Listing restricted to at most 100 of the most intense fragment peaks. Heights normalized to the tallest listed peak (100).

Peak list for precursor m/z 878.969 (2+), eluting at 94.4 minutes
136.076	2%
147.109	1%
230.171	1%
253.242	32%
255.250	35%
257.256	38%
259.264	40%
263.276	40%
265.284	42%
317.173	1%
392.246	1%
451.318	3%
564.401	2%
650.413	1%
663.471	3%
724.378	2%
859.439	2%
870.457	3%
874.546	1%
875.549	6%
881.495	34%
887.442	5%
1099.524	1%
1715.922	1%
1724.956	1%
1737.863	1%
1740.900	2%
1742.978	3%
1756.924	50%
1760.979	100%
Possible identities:
- (+304.21)-NNC(+57.02)DWLQAK(+304.21) 0.90
Monoisotopic mass: 1755.9223 Da | Intensity explained: 13% | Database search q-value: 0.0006 | Precursor neutral mass: 1755.923 Da | Order not fixed by the main ion series: N1-L6, Q7-A8
Peak annotations:
y1: 451.318
y3: 650.413
precursor-17^2: 870.457
precursor: 1756.924

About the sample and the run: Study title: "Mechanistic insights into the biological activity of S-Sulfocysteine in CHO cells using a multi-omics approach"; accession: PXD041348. This sample is of Cricetulus griseus origin. Recorded for this sample: run type: fraction series; strain: CHO-K1 GS; material: cells; extract: tryptic peptides, high pH reversed-phase fraction; fraction: fraction 3. Peptides were produced with trypsin as the protease. Acquired on timsTOF Pro.